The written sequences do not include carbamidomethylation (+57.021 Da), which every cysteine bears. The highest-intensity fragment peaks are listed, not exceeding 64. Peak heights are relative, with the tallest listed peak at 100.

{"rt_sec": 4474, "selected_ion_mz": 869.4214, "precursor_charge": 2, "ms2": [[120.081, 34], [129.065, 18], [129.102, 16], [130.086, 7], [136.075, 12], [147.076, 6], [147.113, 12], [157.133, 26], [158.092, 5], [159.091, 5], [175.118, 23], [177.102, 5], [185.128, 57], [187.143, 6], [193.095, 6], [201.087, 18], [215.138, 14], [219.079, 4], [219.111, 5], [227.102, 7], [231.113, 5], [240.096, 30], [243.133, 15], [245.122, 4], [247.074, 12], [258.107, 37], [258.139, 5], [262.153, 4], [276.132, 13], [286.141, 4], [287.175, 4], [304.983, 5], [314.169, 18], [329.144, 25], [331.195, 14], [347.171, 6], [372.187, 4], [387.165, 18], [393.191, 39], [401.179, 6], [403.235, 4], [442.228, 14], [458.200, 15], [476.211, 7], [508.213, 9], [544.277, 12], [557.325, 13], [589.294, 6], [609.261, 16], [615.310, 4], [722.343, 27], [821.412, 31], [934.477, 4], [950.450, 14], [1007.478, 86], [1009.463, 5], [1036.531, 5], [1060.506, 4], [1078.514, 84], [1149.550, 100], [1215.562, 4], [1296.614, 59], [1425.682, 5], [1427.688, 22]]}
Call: LAEQFAAGEVLTDMSR
Assignment confidence: confident
Runners-up: -
Modifications: none
Theoretical neutral mass: 1736.8403 Da
Share of listed intensity explained: 78%
Cleavages seen: 14 of 15
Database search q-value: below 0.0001
Identified fragments:
imm(F): 120.081
int AG: 129.065
a2: 157.133
y1-NH3: 158.092
y1: 175.118
b2: 185.128
int LT-CO: 187.143
int AE: 201.087
int LT: 215.138
int MS: 219.079
int FA: 219.111
int EQ-H2O: 240.096
y2-NH3: 245.122
int DM: 247.074
int EQ: 258.107
y2: 262.153
int QF: 276.132
int GEV: 286.141
b3: 314.169
int AEQ: 329.144
int QFA: 347.171
y3: 393.191
b4: 442.228
int AEQF: 476.211
y4: 508.213
b5: 589.294
y5: 609.261
y6: 722.343
y7: 821.412
y8: 950.450
y9: 1007.478
y10-H2O: 1060.506
y10: 1078.514
y11: 1149.550
y12: 1296.614

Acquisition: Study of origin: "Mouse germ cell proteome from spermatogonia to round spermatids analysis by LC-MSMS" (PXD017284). The sample was prepared from Mus musculus. Proteomic profiling of mouse male germ cells isolated at nine sub-stages of spermatogenesis, from spermatogonia through meiosis to round spermatids. Each sample's peptides were split into five high-pH fractions and each fraction was analysed three times. The sample: material: male germ cells; fraction: fraction 1. The digest was prepared with trypsin. Spectra from Q Exactive HF, fragmentation method HCD.